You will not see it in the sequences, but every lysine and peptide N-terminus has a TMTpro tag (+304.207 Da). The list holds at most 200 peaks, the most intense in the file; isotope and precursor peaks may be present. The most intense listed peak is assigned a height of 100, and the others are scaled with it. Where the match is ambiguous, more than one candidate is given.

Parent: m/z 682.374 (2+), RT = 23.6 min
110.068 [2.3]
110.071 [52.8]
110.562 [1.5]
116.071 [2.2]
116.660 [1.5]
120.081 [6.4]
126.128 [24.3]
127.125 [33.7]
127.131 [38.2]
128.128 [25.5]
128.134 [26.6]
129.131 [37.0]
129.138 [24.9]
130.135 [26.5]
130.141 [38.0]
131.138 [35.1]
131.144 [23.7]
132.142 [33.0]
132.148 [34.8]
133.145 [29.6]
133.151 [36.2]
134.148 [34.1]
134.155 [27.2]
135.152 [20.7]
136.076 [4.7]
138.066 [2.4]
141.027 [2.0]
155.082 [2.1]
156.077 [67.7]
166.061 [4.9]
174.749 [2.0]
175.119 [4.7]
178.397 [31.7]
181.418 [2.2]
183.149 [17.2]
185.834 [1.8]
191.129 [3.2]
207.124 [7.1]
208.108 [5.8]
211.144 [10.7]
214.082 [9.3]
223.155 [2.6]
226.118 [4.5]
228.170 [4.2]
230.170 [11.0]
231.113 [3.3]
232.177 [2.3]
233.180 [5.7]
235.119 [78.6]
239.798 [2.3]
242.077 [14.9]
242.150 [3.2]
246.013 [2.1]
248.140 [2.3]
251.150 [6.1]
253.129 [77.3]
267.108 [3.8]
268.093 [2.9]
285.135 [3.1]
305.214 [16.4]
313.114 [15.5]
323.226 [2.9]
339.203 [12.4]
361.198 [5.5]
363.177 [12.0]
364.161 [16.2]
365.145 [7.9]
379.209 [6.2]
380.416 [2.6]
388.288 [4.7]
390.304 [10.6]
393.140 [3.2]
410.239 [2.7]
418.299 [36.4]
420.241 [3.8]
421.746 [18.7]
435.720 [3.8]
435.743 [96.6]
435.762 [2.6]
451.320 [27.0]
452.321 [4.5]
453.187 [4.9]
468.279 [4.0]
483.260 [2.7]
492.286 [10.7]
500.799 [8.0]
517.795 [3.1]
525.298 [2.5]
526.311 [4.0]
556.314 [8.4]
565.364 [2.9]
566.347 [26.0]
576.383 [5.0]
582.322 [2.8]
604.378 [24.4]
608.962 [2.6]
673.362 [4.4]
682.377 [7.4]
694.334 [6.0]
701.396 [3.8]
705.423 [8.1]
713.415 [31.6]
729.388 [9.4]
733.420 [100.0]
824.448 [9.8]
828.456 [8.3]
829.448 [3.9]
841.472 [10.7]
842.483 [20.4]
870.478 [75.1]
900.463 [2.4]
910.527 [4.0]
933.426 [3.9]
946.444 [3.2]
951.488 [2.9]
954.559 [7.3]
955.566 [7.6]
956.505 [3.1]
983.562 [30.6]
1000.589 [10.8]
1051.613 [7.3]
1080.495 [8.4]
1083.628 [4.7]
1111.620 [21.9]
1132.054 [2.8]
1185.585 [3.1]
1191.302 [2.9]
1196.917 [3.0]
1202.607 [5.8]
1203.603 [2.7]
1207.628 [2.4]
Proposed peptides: {"IWEHLQPH": "confident, 99%"}
PTMs: only the fixed ones
Calculated mass: 1362.7369 Da
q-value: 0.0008
Protein match: tRNA-aminoacylation cofactor ARC1 (ARC1, P46672)
Position in protein: 326-333
Species: Saccharomyces cerevisiae
Neutral mass: 1362.733 Da
Order not fixed by the main ion series: none
Fragment matches: b3 733.420; b4(2+) 435.743; y2-H2O 235.119; y2 253.129; b4 870.478; y1 156.077; immonium H 110.071; tag reporter 127.131; tag reporter 130.141; tag reporter 129.131; b1 418.299; tag reporter 133.151; tag reporter 131.138; tag reporter 132.148; tag reporter 134.148; tag reporter 127.125; tag reporter 132.142; b5 983.562; tag reporter 133.145; tag reporter 134.155; tag reporter 128.134; tag reporter 130.135; tag reporter 128.128; tag reporter 129.138; b2 604.378; tag reporter 126.128; tag reporter 131.144; b6 1111.620; tag reporter 135.152; a4 842.483; cleaved tag 305.214; y3-NH3 364.161; internal-LQP 339.203; y3-H2O 363.177; b5(2+) 492.286; a1 390.304; b6(2+) 556.314; a3 705.423; a5 955.566; precursor(2+) 682.377; internal-HLQ 379.209; internal-HL 251.150; a2 576.383; internal-WEH 453.187; a6 1083.628; internal-QP 226.118; internal-EH 267.108; y7 946.444; internal-LQ 242.150; internal-HL-CO 223.155; y1-H2O 138.066

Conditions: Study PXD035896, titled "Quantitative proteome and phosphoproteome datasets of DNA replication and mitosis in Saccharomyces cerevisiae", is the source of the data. The sample under study is from Saccharomyces cerevisiae. Conditions of this sample: strain: W303; material: cells; genotype: wild type; medium: YEPD (yeast extract, peptone, glucose); method: TMT isobaric labelling. Digestion enzyme: trypsin. Ion dissociation was performed by HCD.